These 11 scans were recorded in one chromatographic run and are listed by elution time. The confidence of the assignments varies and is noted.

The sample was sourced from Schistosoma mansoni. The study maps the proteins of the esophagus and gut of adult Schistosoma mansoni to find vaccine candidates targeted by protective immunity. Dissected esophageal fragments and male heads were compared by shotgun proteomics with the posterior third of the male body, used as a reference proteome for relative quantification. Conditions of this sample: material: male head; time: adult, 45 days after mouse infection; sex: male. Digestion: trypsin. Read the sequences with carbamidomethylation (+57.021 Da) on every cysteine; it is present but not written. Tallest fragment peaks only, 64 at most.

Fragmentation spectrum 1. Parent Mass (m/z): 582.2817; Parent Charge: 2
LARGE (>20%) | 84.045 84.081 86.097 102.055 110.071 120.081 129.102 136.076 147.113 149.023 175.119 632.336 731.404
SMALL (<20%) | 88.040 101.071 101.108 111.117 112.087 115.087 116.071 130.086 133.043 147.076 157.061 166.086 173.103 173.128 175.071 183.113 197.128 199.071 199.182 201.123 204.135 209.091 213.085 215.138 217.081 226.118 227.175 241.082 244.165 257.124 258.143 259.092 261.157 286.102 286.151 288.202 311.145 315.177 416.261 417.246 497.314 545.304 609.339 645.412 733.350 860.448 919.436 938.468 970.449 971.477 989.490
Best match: SSQ[Deamidated]EVSELQR
Confidence: 0.99
Peak labels: immonium E-18 84.045, immonium L/I 86.097, immonium Q 101.071, immonium E 102.055, immonium R-17 112.087, a2 147.076, b2-18 157.061, b2 175.071, y1 175.119, b3-18 286.102, y2-17 286.151, y3 416.261, y4 545.304, y5 632.336, y6 731.404, y7 860.448, y8-18 971.477, y8 989.490

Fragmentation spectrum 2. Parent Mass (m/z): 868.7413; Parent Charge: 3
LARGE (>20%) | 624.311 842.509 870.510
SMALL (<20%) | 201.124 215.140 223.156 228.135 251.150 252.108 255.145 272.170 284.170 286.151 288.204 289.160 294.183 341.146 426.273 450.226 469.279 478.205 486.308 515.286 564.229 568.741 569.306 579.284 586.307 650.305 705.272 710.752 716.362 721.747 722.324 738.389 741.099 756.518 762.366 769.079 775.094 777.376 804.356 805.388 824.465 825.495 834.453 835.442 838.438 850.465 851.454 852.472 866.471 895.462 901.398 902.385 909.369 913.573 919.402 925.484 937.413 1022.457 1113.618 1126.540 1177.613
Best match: HNSHDNLTPSSSSLNSSTIPNEHK picked at isotope +1
Confidence: 0.90
Peak labels: b2 252.108, y2 284.170, y5 624.311, b6 705.272, y7 838.438, b8-18 901.398, b8-17 902.385, b8 919.402, y8 925.484, y10 1126.540

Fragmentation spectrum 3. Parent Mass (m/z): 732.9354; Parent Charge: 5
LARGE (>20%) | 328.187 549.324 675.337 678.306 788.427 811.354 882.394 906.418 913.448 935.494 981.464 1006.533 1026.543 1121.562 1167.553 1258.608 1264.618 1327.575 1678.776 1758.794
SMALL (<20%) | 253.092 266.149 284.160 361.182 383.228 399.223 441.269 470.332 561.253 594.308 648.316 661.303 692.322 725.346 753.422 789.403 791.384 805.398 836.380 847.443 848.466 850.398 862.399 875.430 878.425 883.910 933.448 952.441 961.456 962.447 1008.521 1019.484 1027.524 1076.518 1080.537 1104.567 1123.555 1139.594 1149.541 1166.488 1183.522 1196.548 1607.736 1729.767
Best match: unassigned

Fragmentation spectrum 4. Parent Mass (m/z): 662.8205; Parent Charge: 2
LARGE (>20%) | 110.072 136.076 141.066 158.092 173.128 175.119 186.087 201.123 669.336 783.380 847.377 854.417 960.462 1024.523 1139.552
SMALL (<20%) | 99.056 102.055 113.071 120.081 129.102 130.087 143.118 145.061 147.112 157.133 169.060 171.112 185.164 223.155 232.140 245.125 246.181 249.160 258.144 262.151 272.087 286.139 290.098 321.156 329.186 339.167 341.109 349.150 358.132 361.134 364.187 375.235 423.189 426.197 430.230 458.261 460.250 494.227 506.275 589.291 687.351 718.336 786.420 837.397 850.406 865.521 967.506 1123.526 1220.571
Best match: NAN[Deamidated]GIANYMISR
Confidence: 0.99
Peak labels: immonium Y 136.076, internal-GI-28 143.118, a2 158.092, b2-17 169.060, internal-GI 171.112, internal-IS-28 173.128, y1 175.119, b2 186.087, internal-IS 201.123, y2-17 245.125, y2 262.151, internal-N[Deamidated]GI 286.139, b4-17 341.109, internal-ANY 349.150, b4 358.132, y3 375.235, y4 506.275, y5 669.336, y6 783.380, y7-17 837.397, y7 854.417, y8 967.506, y9 1024.523, y10 1139.552

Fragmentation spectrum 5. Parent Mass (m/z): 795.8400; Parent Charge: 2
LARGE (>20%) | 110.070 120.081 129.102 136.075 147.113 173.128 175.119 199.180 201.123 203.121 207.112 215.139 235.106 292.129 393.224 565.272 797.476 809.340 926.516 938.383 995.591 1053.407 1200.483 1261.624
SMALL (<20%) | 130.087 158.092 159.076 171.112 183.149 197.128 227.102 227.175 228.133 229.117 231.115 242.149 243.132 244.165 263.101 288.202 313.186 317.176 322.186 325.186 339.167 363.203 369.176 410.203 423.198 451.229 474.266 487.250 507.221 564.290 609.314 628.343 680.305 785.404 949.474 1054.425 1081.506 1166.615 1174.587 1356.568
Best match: AYGVFDEEDGN[Deamidated]AFR
Confidence: 0.98
Peak labels: immonium F 120.081, immonium Y 136.075, y1-17 158.092, y1 175.119, a2 207.112, b2 235.106, internal-FD 263.101, b3 292.129, y2 322.186, y3 393.224, y5 565.272, y6 680.305, y7 809.340, y8 938.383, y9 1053.407, y10 1200.483, y12 1356.568

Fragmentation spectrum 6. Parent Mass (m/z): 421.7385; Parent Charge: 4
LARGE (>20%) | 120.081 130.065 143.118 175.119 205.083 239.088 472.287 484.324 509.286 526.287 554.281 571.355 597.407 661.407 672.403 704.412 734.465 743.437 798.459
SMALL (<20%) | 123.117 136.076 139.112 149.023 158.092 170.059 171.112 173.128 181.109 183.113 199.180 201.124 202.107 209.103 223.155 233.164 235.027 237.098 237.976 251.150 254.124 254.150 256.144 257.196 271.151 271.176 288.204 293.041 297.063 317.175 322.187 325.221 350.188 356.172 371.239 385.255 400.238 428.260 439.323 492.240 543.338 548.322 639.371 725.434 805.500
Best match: NRPWLFAHLLM[Oxidation]IR picked at isotope +1
Confidence: 0.99
Peak labels: immonium F 120.081, y1-17 158.092, y1 175.119, b2-17 254.124, b2 271.151, y2-17 271.176, y2 288.204, b3-18 350.188, y3-64 371.239, y4-64 484.324, a4 526.287, y4 548.322, b4 554.281, y5-64 597.407, y5 661.407, y6-64 734.465, y6 798.459, y7-64 805.500

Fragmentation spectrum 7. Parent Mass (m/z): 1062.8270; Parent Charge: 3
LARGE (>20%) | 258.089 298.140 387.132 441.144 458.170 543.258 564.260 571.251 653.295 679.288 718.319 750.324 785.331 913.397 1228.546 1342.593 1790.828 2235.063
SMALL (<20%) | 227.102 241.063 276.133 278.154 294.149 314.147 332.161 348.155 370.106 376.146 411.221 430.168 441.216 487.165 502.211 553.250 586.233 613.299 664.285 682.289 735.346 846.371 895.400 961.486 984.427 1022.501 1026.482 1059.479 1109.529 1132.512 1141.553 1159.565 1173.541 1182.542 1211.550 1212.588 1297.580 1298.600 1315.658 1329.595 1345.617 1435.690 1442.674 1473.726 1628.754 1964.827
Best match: unknown

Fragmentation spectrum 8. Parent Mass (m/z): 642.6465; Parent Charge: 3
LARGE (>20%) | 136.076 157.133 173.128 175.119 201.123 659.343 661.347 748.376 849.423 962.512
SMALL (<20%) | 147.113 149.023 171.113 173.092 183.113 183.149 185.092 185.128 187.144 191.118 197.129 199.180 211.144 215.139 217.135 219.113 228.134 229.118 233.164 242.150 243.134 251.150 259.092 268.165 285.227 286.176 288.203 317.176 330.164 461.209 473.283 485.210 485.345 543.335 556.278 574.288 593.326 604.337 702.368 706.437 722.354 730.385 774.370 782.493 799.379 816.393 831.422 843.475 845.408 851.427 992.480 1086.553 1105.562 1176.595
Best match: TVEMLQNM[Oxidation]ITSGMNIAR picked at isotope +1
Confidence: 0.98
Peak labels: internal-IA-28 157.133, a2 173.128, y1 175.119, b2-18 183.113, internal-IA 185.128, internal-IT-28 187.144, internal-IT-18 197.129, b2 201.123, internal-IT 215.139, internal-NI 228.134, internal-VE 229.118, internal-LQ 242.150, b3 330.164, b4 461.209, y4 473.283, b5-18 556.278, b5 574.288, y6 661.347, y7 748.376, b7 816.393, y8-18 831.422, y8 849.423, y9 962.512

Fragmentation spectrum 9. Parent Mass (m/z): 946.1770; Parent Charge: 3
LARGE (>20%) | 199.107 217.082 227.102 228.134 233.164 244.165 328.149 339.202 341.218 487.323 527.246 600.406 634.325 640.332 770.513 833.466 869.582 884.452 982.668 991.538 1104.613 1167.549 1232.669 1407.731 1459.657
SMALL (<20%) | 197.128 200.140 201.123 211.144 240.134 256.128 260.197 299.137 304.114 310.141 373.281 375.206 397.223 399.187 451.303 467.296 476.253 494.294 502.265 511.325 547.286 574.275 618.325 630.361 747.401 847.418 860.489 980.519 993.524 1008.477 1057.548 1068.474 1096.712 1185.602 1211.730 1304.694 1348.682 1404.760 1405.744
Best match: SVSESTQKPIQYYNN[Deamidated]NLVGILNLLK
Confidence: 0.80
Competing matches: SVSESTQKPIQYYNNNLVGILNLLK picked at isotope +1 0.10; SVSESTQKPIQYYNNN[Deamidated]LVGILNLLK 0.05
Peak labels under the best match: y4^2+ 244.165, b3-18 256.128, y2 260.197, internal-SES 304.114, internal-PIQ 339.202, internal-ILN 341.218, y3 373.281, internal-QKPI 467.296, y4 487.323, internal-PIQY 502.265, y5 600.406, y7 770.513, b8 847.418, y8 869.582, y9 982.668, b10 1057.548, y10 1096.712, b11 1185.602, y11 1211.730, b12 1348.682

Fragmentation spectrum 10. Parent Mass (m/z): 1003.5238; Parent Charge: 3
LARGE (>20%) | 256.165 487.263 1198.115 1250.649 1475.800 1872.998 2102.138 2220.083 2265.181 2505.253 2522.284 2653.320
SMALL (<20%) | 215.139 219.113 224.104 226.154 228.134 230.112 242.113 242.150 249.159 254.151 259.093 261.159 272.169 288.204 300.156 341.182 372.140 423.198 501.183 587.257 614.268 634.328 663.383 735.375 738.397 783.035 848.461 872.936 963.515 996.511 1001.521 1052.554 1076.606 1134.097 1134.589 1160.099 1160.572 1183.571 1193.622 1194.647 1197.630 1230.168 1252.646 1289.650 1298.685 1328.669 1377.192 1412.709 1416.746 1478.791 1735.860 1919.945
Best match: ASTVAFLVVEAADEEPKGPTFLTFPQSR picked at isotope +1
Confidence: 0.90
Peak labels: b3-18 242.113, internal-VEA 300.156, b4-18 341.182, y4 487.263, y5 634.328, y6 735.375, y13^2+ 738.397, y7 848.461, y10 1193.622, y11 1250.649, b24-17^2+ 1252.646, y23^2+ 1289.650, y13 1475.800, y17 1919.945

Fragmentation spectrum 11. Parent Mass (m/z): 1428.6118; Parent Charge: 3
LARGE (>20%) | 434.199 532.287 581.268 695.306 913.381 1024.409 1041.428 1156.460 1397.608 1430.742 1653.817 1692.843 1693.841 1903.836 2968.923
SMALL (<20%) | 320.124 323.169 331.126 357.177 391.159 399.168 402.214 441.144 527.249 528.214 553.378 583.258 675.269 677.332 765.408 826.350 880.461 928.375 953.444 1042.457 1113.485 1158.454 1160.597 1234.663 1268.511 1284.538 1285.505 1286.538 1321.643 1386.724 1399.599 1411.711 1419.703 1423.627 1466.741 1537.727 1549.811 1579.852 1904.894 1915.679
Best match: EGVMEFLLVNHPLDCPICDQGGECDLQDQSMNFGSDR picked at isotope +1
Confidence: 0.70
Competing matches: EGVMEFLLVN[Deamidated]HPLDCPICDQGGECDLQDQSMNFGSDR 0.15
The extra dalton could be deamidation or an isotope peak.
Peak labels under the best match: internal-DQS 331.126, internal-DLQ 357.177, b4-18 399.168, y4 434.199, b5-18 528.214, y5 581.268, b6-18 675.269, y6 695.306, y7 826.350, y8 913.381, y9-17 1024.409, y9 1041.428, y10 1156.460, y11 1284.538, y12 1397.608